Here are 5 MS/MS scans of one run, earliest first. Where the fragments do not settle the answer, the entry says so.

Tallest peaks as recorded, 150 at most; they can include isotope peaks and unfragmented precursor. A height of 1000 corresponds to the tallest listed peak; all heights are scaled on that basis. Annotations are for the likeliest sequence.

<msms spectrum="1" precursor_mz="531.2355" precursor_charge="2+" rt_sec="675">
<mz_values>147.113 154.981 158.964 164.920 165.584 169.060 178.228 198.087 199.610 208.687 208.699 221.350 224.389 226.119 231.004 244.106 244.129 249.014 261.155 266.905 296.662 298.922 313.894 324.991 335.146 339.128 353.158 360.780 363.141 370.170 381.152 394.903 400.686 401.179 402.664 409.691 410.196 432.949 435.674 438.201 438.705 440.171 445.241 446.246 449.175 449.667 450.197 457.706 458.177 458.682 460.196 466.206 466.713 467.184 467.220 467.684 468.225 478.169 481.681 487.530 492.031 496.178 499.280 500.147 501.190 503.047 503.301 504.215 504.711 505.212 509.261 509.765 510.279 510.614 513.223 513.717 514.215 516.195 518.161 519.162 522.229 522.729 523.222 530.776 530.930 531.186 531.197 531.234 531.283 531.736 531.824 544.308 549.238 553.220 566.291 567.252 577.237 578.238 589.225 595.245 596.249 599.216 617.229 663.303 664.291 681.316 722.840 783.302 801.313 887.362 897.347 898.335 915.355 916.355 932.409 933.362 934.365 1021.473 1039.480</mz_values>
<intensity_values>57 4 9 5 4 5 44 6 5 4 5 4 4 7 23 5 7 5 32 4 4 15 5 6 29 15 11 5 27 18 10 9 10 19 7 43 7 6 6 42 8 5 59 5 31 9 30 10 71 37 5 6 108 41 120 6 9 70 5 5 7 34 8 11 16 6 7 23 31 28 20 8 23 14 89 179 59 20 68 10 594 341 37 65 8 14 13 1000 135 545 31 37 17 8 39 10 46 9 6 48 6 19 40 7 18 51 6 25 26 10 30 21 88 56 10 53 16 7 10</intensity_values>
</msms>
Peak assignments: y1 at 147.113; b2-H2O at 169.060; y2-NH3 at 244.129; y2 at 261.155; a4 at 353.158; b4-H2O at 363.141; b4 at 381.152; y7-H2O(2+) at 400.686; y7-NH3(2+) at 401.179; y7(2+) at 409.691; y7(2+) M+1 at 410.196; y8(2+) at 438.201; y8(2+) M+1 at 438.705; y4 at 445.241; y4 M+1 at 446.246; b9-H2O(2+) at 449.175; b9-NH3(2+) at 449.667; y9-H2O(2+) at 457.706; b9(2+) at 458.177; b9(2+) M+1 at 458.682; y9(2+) at 466.713; b5-H2O at 500.147; b5 at 518.161; b5 M+1 at 519.162; prec-H2O(2+) at 522.229; prec-H2O(2+) M+1 at 522.729; prec(2+) at 531.234; prec(2+) M+1 at 531.736; y5 at 544.308; b6-H2O at 599.216; b6 at 617.229; y6-H2O at 663.303; y6-NH3 at 664.291; y6 at 681.316; b8-H2O at 783.302; b8 at 801.313; a9 at 887.362; b9-H2O at 897.347; b9-NH3 at 898.335; b9 at 915.355; b9 M+1 at 916.355; y9 at 932.409
Peptide call: EGGHDVPSNK with a sodium ion in place of a proton (+21.982 Da) (unlocalised) (confidence 90%)
Organism: Mus musculus

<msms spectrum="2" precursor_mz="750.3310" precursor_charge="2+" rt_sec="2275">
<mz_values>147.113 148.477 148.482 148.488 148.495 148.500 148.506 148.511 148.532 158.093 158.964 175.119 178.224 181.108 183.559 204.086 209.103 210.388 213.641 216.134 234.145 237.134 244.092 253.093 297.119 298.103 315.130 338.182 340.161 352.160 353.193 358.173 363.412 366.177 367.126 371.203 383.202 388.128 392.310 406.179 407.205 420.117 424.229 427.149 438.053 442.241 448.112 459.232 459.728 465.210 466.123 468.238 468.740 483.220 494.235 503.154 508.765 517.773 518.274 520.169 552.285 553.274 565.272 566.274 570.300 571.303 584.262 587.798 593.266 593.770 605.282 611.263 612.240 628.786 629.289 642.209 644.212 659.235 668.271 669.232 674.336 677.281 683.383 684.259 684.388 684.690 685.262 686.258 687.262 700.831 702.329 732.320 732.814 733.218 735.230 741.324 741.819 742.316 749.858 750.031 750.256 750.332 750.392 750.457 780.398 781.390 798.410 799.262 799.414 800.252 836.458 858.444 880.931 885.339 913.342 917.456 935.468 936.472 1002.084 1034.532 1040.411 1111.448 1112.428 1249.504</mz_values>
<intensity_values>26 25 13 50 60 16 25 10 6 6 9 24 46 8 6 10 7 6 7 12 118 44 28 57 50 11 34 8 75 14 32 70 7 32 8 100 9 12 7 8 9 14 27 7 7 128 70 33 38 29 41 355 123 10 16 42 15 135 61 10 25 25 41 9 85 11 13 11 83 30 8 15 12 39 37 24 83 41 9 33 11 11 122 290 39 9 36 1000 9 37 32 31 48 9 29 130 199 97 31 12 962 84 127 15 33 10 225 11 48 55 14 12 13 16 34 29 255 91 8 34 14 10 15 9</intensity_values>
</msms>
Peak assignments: y1 at 147.113; int. AH-CO at 181.108; int. AH at 209.103; y2-H2O at 216.134; y2 at 234.145; int. VH at 237.134; b2 at 244.092; int. HD at 253.093; b3-H2O at 297.119; b3-NH3 at 298.103; b3 at 315.130; int. VHD at 352.160; y3-H2O at 353.193; int. HDL at 366.177; y3 at 371.203; int. C[+47.9847]VH at 388.128; y4-H2O at 424.229; y4 at 442.241; b4-H2O at 448.112; y8-H2O(2+) at 459.232; y8-NH3(2+) at 459.728; b4 at 466.123; y8(2+) at 468.238; y8(2+) M+1 at 468.740; int. HDLQ at 494.235; int. C[+47.9847]VHD at 503.154; y9-H2O(2+) at 508.765; y9(2+) at 517.773; y9(2+) M+1 at 518.274; y5-H2O at 552.285; y5-NH3 at 553.274; y5 at 570.300; y5 M+1 at 571.303; y10-H2O(2+) at 584.262; y10(2+) at 593.266; y10(2+) M+1 at 593.770; y11(2+) at 628.786; y11(2+) M+1 at 629.289; b12-H2O(2+) at 668.271; b12(2+) at 677.281; y6 at 683.383; y6 M+1 at 684.388; prec-H2O(2+) at 741.324; prec-NH3(2+) at 741.819; prec-NH3(2+) M+1 at 742.316; prec(2+) at 750.332; y7-H2O at 780.398; y7-NH3 at 781.390; y7 at 798.410; b7-H2O at 799.262; y7 M+1 at 799.414; b7-NH3 at 800.252; b8-NH3 at 913.342; y8-H2O at 917.456; y8 at 935.468; y8 M+1 at 936.472; y9 at 1034.532; b9-H2O at 1040.411; b10-H2O at 1111.448; b10-NH3 at 1112.428
Peptide call: QDAC[+47.9847]VHDLQAHSK (confidence 90%)
Chemical formula: C59H94N20O24S; Calculated monoisotopic mass: 1498.6471 Da; Error: +0.3 ppm; Matched intensity: 50%; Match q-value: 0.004; Organism: Mus musculus; Order not shown by the fragments: Q1-D2

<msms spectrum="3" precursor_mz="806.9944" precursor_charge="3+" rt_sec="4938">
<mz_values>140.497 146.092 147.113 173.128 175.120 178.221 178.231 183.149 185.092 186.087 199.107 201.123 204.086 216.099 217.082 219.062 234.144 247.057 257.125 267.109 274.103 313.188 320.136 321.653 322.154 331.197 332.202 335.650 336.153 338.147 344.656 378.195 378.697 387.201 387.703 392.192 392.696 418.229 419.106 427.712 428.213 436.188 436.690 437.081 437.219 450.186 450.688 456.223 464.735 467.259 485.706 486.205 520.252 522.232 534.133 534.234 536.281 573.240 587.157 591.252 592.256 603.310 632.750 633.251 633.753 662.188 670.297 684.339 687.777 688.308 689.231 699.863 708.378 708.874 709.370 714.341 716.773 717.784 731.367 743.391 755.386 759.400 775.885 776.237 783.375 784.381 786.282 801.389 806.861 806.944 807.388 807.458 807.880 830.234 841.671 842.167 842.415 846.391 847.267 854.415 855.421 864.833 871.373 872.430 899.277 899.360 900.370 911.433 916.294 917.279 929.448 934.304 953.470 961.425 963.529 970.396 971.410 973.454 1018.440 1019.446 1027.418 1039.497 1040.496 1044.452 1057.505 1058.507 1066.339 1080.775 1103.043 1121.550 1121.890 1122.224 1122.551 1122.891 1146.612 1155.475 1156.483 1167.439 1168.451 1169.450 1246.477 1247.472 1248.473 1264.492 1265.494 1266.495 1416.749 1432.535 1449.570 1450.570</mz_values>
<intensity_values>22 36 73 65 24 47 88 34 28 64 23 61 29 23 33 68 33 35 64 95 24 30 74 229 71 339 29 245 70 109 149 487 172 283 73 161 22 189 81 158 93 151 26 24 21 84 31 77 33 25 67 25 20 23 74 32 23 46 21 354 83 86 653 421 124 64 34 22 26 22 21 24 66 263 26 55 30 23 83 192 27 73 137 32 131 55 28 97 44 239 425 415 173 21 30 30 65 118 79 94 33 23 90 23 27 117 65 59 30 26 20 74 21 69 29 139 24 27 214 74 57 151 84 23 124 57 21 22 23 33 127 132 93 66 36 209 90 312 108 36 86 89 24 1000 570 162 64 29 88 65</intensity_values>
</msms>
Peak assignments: y1 at 147.113; int. PS at 185.092; int. GQ at 186.087; int. PC[+45.9877]-CO at 219.062; y2 at 234.144; int. PC[+45.9877] at 247.057; int. AGQ at 257.125; b2 at 267.109; y3-H2O at 313.188; b3-H2O at 320.136; y3 at 331.197; y3 M+1 at 332.202; b3 at 338.147; b7-H3PO4(2+) at 344.656; y4 at 418.229; int. PC[+45.9877]GD at 419.106; int. C[+45.9877]GDD at 437.081; b8(2+) at 450.186; b8(2+) M+1 at 450.688; int. PLAGQ at 467.259; b9(2+) at 485.706; b9(2+) M+1 at 486.205; b5 at 522.232; int. PC[+45.9877]GDD at 534.133; b6-H3PO4 at 591.252; b6-H3PO4 M+1 at 592.256; y6 at 603.310; y12(2+) at 632.750; y12(2+) M+1 at 633.251; y12(2+) M+2 at 633.753; int. PC[+45.9877]GDDQ at 662.188; y13-H2O(2+) at 687.777; b7-H3PO4 at 688.308; b6 at 689.231; y7-NH3 at 714.341; y14-NH3(2+) at 716.773; y7 at 731.367; b7 at 786.282; b8-H3PO4 at 801.389; y8 at 846.391; a8 at 871.373; b9-H3PO4 at 872.430; b8 at 899.360; b8 M+1 at 900.370; b10-H3PO4 at 929.448; y9 at 961.425; b9 at 970.396; y10 at 1018.440; y10 M+1 at 1019.446; b10 at 1027.418; b11-H3PO4 at 1057.505; b11-H3PO4 M+1 at 1058.507; b11 at 1155.475; b11 M+1 at 1156.483; y11 at 1167.439; y11 M+1 at 1168.451; y11 M+2 at 1169.450; y12-H2O at 1246.477; y12-NH3 at 1247.472; y12-NH3 M+1 at 1248.473; y12 at 1264.492; y12 M+1 at 1265.494; y12 M+2 at 1266.495; y14-NH3 at 1432.535; y14 at 1449.570; y14 M+1 at 1450.570
Peptide call: HEAPSS[+79.9663]PLAGQPC[+45.9877]GDDQNASPSK (confidence 95%)
Chemical formula: C94H148N29O40PS2; Calculated monoisotopic mass: 2417.9617 Da; Error: -0.2 ppm; Matched intensity: 53%; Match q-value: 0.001; Organism: Mus musculus; Order not shown by the fragments: H1-E2, P4-S5, N18-A19

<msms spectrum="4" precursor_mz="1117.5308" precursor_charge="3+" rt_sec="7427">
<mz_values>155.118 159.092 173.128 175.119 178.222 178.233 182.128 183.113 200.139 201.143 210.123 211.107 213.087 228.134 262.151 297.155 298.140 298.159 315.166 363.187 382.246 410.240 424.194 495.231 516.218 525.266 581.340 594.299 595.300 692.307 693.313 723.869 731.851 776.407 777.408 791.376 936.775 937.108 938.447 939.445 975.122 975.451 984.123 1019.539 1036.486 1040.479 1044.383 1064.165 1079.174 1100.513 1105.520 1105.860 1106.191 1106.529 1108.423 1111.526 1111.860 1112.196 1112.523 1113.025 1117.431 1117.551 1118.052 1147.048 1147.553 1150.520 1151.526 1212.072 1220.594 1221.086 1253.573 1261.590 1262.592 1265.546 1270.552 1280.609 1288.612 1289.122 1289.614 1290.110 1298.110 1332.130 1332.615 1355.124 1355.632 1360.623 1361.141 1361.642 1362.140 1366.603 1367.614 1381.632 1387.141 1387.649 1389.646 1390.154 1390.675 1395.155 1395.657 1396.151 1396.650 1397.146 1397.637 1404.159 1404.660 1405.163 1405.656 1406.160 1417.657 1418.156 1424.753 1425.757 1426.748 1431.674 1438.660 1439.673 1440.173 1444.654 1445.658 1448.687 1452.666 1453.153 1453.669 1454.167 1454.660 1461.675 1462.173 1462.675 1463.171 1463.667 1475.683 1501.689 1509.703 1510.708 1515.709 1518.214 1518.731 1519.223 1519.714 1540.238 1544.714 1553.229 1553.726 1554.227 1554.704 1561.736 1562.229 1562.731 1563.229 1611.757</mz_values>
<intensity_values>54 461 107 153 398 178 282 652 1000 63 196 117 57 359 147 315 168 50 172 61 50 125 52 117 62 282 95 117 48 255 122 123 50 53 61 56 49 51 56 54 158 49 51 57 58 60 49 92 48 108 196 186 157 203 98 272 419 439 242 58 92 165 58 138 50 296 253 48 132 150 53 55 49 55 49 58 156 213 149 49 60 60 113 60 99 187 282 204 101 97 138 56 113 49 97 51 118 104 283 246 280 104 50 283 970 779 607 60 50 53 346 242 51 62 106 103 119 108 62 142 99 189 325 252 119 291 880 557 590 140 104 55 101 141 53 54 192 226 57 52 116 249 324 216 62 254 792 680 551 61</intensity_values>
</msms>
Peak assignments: -
Peptide call: not identified

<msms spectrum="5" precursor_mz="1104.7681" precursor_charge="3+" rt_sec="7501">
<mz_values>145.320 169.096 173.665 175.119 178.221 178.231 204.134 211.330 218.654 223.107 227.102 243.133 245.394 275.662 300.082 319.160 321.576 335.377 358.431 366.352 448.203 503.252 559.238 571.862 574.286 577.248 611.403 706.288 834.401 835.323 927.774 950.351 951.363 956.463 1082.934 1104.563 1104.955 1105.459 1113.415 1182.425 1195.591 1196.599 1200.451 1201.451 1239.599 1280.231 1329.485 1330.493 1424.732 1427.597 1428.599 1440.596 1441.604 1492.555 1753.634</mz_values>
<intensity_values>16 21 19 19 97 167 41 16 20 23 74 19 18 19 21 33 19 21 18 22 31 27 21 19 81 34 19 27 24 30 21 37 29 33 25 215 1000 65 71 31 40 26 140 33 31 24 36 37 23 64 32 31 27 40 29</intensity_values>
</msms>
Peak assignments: b2 at 169.096; y2 at 204.134; int. PE at 227.102; y3 at 319.160; y4 at 448.203; int. PEYI at 503.252; y5-H2O at 559.238; b5 at 574.286; y5 at 577.248; y6 at 706.288; y7 at 835.323; y8 at 950.351; y9 at 1113.415; y10-H2O at 1182.425; y10 at 1200.451; y10 M+1 at 1201.451; y11 at 1329.485; y11 M+1 at 1330.493; b13 at 1427.597; b13 M+1 at 1428.599; y12 at 1492.555; y15 at 1753.634
Peptide call: APEYITSNYDSDAMSSSYESYDEEEEDGK at M+1 (confidence 99%)
Chemical formula: C138H195N31O62S; Calculated monoisotopic mass: 3310.2780 Da; Matched intensity: 31%; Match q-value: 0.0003; Organism: Mus musculus; Order not shown by the fragments: A1-P2, E3-I5, T6-A13, G28-K29

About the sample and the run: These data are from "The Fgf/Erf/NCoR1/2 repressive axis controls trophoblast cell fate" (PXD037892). Sample from Mus musculus. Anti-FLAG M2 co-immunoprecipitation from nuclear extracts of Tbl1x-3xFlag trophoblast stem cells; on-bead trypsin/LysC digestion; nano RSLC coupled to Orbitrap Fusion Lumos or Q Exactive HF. Sample conditions: strain: TSGFP trophoblast stem cell line; material: trophoblast stem cells; genotype: Tbl1x-3xFlag overexpression; treatment: PD0325901; dose: 3 µM; extract: anti-FLAG co-immunoprecipitation of nuclear extract, on-bead digest; method: Orbitrap Fusion Lumos. For digestion, trypsin was used. Fragmentation technique: HCD.